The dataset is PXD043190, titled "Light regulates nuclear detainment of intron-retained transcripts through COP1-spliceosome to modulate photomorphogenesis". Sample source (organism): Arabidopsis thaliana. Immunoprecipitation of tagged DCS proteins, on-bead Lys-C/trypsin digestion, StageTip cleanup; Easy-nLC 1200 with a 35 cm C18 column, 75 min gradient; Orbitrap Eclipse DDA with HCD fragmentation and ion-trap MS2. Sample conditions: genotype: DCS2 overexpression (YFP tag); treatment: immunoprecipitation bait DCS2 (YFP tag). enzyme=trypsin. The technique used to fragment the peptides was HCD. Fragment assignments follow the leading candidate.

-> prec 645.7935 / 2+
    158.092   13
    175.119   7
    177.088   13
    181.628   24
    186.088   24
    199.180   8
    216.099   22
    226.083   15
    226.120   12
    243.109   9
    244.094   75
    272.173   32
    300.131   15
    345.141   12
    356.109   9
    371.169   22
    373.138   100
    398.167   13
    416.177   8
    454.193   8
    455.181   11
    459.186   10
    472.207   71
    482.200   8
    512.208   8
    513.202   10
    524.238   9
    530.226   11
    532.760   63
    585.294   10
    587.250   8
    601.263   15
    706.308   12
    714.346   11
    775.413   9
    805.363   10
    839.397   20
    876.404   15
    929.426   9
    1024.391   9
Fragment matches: 177.088 (y2 +AS) | 706.308 (y8) | 244.094 (b2 +NE) | 373.138 (b3 +E) | 472.207 (b4 +V) | 585.294 (b5 +I) | 929.426 (b9) | 459.186 (y6-NH3) | 587.250 (y7-H2O) | 226.083 (b2-H2O) | 356.109 (b3-NH3) | 454.193 (b4-H2O) | 455.181 (b4-NH3) | 216.099 (a2) | 345.141 (a3) | 158.092 (int(AN-CO)) | 186.088 (int(AN)) | 243.109 (int(GAN)) | 300.131 (int(GGAN))
Suggested sequence: NEEVITEGGANAS - 99%
Modified residues: none | Molecular formula: C51H83N15O24 | Calculated mass: 1289.5735 Da | Matched intensity: 58% | Neutral mass: 1289.572 Da | Specificity: one end was not made by the enzyme | Order not fixed by the main ion series: N1-E2, T6-G9, A10-N11, A12-S13